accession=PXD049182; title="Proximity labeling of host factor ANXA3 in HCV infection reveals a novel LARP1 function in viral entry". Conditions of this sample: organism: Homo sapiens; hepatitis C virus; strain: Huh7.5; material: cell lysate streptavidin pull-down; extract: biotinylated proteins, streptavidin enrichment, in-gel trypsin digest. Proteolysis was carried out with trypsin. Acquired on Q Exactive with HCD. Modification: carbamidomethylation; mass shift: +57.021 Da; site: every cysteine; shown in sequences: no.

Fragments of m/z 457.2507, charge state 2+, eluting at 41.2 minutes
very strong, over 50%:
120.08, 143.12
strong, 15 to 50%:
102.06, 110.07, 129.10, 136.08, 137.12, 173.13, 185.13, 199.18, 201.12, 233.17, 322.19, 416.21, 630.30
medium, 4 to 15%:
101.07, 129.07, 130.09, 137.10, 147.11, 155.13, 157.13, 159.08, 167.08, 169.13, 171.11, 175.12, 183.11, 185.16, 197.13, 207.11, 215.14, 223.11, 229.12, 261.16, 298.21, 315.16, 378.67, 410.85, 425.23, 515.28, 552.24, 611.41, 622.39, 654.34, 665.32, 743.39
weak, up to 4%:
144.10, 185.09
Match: GLLDVTCK[Label:13C(6)15N(2)]
Match probability: 95%
Modified residues: a heavy SILAC label on K8
Calculated monoisotopic mass: 912.4830 Da
Cleavages seen: 6 of 7
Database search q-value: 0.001
Protein: S-phase kinase-associated protein 1 (SKP1, P63208)
Ions assigned: y1-H2O at 137.12, a2 at 143.12, y1 at 155.13, b2 at 171.11, y2 at 315.16, y3 at 416.21, y4 at 515.28, y5 at 630.30, y6 at 743.39